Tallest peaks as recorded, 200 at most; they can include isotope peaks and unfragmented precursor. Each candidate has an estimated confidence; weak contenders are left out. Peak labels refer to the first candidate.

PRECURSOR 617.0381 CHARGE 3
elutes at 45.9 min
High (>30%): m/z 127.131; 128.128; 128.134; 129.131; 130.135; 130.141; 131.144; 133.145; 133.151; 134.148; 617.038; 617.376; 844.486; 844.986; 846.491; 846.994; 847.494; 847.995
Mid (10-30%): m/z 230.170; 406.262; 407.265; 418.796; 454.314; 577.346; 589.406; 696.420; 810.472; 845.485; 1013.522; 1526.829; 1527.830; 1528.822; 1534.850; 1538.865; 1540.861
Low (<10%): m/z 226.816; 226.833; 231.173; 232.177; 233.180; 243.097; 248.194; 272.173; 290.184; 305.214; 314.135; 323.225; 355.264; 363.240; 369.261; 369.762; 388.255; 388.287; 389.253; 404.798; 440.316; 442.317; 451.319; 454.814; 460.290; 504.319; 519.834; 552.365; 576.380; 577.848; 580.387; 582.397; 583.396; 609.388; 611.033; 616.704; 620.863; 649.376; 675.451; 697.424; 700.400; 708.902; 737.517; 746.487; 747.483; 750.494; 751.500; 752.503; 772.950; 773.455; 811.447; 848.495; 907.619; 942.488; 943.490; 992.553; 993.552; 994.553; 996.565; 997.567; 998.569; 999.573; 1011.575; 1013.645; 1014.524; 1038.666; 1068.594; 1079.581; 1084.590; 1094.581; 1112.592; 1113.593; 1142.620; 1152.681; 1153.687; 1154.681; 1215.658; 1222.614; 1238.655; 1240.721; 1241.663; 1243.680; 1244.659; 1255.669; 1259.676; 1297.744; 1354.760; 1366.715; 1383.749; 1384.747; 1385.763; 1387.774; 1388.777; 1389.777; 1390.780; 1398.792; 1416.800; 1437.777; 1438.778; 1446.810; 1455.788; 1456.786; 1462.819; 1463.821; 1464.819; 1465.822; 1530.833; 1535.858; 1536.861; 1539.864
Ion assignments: 127.131 reporter ion, 128.128 reporter ion, 128.134 reporter ion, 129.131 reporter ion, 130.135 reporter ion, 130.141 reporter ion, 131.144 reporter ion, 133.145 reporter ion, 133.151 reporter ion, 134.148 reporter ion, 305.214 intact tag, 369.261 b(1)²⁺, 369.762 b(1)²⁺ 13C, 418.796 b(2)²⁺, 451.319 y(1), 454.314 b(3)²⁺, 454.814 b(3)²⁺ 13C, 519.834 b(4)²⁺, 552.365 y(2), 577.346 b(5)²⁺, 577.848 b(5)²⁺ 13C, 609.388 y(3), 611.033 p-H2O³⁺, 617.038 p³⁺, 617.376 p³⁺ 13C, 620.863 b(6)²⁺, 649.376 b(7)²⁺, 696.420 y(4), 697.424 y(4) 13C, 737.517 b(1), 811.447 y(5), 907.619 b(3), 942.488 y(6), 943.490 y(6) 13C, 1013.522 y(7), 1014.524 y(7) 13C, 1038.666 b(4), 1094.581 y(8)-H2O, 1112.592 y(8), 1113.593 y(8) 13C, 1153.687 b(5), 1154.681 b(5) 13C, 1240.721 b(6), 1297.744 b(7), 1398.792 b(8)
Ranking:
* (+304.21)-K(+304.21)VAMDSGTK(+304.21) - 99%
Elemental formula: C62[13C]21H144N14[15N]6O23S
Precursor error: -1.9 ppm
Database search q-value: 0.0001
From protein: Prepilin-type N-terminal cleavage/methylation domain-containing protein (Bd2725, Q6MJP5)
Protein positions: 39-47
Order not shown by the fragments: none

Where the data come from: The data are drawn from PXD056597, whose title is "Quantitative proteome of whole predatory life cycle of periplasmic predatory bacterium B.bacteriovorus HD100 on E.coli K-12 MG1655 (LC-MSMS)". The sample under study is from Bdellovibrio bacteriovorus HD100. Sample conditions: strain: HD100 and K-12 MG1655; material: cell pellet; genotype: wild type; medium: Ca/HEPES buffer. enzyme=trypsin. Spectra from Orbitrap Fusion Lumos.